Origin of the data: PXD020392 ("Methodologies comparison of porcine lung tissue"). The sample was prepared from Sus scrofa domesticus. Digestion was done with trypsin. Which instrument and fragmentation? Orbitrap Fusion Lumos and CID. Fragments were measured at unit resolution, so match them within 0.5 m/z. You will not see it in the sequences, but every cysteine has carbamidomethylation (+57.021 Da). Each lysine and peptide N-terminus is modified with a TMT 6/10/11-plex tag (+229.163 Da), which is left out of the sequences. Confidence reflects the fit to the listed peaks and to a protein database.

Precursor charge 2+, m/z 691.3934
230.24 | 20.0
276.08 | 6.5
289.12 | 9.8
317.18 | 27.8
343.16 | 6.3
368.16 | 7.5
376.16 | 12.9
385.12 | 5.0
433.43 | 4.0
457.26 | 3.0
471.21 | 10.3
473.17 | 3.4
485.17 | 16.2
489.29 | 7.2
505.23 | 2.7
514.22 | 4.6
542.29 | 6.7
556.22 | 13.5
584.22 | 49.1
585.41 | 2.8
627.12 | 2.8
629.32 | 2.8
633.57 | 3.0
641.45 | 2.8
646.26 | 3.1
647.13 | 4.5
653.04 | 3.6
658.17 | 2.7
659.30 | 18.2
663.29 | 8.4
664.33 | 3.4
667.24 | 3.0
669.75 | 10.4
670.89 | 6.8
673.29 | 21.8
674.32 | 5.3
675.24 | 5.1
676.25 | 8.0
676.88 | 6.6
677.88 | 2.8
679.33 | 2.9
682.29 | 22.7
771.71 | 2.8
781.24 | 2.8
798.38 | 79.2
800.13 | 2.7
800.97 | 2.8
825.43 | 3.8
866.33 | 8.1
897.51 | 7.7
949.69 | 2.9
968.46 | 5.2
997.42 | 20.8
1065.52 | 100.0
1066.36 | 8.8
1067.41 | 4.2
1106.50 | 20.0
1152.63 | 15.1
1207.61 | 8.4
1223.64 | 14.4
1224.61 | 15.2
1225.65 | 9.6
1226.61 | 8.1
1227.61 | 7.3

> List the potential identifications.
- SPAVPGGAMPIR, confident

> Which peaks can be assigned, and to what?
{"289.12": "a1", "317.18": "b1", "368.16": "y3-NH3", "385.12": "y3", "457.26": "a3", "485.17": "b3", "556.22": "a4", "584.22": "b4", "585.41": "b4 iso1", "663.29": "b5-H2O", "682.29": "precursor-H2O²⁺", "781.24": "y8-NH3", "798.38": "y8", "866.33": "b8", "897.51": "y9", "968.46": "y10", "997.42": "b9", "1065.52": "y11", "1066.36": "y11 iso1", "1207.61": "b11"}

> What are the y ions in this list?
y3, y8, y9, y10 and y11.